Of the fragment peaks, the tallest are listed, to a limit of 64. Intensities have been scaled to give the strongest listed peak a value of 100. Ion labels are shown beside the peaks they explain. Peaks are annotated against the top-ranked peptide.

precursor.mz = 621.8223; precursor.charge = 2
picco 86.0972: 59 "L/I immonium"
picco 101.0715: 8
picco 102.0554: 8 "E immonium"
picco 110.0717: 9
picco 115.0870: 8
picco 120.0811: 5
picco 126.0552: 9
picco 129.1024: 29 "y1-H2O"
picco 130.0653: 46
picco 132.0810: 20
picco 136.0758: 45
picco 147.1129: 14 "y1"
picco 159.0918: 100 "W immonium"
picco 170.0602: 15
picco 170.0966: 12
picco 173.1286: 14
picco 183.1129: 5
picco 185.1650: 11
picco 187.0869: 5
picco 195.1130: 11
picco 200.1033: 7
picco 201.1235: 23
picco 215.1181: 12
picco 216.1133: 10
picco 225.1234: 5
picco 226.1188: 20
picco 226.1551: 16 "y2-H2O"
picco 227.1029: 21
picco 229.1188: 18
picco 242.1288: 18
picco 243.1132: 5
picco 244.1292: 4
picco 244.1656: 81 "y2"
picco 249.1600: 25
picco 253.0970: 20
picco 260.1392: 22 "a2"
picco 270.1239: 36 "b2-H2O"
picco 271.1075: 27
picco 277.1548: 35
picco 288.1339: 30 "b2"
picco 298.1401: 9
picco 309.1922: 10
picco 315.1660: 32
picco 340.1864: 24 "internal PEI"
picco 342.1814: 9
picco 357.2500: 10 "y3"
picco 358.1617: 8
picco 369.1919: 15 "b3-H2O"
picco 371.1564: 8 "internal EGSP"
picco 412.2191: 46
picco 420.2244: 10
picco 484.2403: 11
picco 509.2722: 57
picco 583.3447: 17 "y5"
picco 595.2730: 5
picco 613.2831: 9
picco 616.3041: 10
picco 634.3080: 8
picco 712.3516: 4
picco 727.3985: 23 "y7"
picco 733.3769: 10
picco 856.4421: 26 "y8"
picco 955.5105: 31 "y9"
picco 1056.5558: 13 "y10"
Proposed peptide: WTVEGSPEIPK - 99%
Mods: none
Mass error: +0.7 ppm
Matched intensity: 44%
Probably mixed in: IYVEEVPPPQA (2+), giving 277.1548 is b2, 315.1660 is y3, 412.2191 is y4, 509.2722 is y5, 634.3080 is b5, 733.3769 is b6

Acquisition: Digestion: trypsin. Data were collected on Q Exactive.